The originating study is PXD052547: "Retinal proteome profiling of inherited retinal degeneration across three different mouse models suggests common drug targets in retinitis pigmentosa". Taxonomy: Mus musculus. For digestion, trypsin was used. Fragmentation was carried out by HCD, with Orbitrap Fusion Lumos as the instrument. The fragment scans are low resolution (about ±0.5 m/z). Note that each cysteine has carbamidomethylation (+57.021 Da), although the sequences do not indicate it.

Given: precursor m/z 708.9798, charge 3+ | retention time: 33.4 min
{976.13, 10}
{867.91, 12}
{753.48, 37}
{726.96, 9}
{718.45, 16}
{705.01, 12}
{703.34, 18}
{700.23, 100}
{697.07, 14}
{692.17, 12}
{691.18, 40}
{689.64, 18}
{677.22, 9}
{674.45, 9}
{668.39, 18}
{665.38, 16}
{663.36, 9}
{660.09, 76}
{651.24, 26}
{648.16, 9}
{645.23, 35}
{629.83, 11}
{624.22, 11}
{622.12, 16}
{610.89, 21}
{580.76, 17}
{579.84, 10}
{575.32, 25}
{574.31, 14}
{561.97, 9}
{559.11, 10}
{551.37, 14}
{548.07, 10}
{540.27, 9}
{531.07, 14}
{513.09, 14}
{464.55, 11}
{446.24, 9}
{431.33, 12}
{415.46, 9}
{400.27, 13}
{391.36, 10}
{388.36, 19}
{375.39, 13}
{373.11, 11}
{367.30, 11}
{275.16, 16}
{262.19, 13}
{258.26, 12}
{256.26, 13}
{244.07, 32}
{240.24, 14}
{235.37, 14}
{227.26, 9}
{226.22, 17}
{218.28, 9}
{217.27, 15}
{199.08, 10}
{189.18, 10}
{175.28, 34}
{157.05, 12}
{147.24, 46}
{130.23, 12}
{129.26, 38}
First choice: SSSEGGDAGNDTRN[Deamidated]TTADLQK [50%]; else SSSEGGDAGN[Deamidated]DTRNTTADLQK [35%]
The doubt is over which residue is modified.
Protein's organism: Mus musculus
Precursor neutral mass: 2123.918 Da
Ions assigned (top candidate):
{976.13, 10} y19 2+
{867.91, 12} y17 2+
{753.48, 37} y14 2+
{726.96, 9} unknown
{718.45, 16} unknown
{705.01, 12} unknown
{703.34, 18} prec-H2O 3+
{700.23, 100} unknown
{697.07, 14} unknown
{692.17, 12} b8 M+1
{691.18, 40} b8
{689.64, 18} y12 2+
{677.22, 9} unknown
{674.45, 9} unknown
{668.39, 18} unknown
{665.38, 16} unknown
{663.36, 9} unknown
{660.09, 76} unknown
{651.24, 26} unknown
{648.16, 9} unknown
{645.23, 35} unknown
{629.83, 11} unknown
{624.22, 11} unknown
{622.12, 16} unknown
{610.89, 21} unknown
{580.76, 17} unknown
{579.84, 10} unknown
{575.32, 25} unknown
{574.31, 14} y5
{561.97, 9} unknown
{559.11, 10} unknown
{551.37, 14} unknown
{548.07, 10} unknown
{540.27, 9} unknown
{531.07, 14} unknown
{513.09, 14} unknown
{464.55, 11} unknown
{446.24, 9} unknown
{431.33, 12} unknown
{415.46, 9} unknown
{400.27, 13} unknown
{391.36, 10} b4
{388.36, 19} y3
{375.39, 13} unknown
{373.11, 11} unknown
{367.30, 11} unknown
{275.16, 16} y2
{262.19, 13} b3
{258.26, 12} y2-NH3
{256.26, 13} unknown
{244.07, 32} unknown
{240.24, 14} unknown
{235.37, 14} unknown
{227.26, 9} unknown
{226.22, 17} unknown
{218.28, 9} unknown
{217.27, 15} unknown
{199.08, 10} unknown
{189.18, 10} unknown
{175.28, 34} b2
{157.05, 12} unknown
{147.24, 46} y1
{130.23, 12} unknown
{129.26, 38} y1-H2O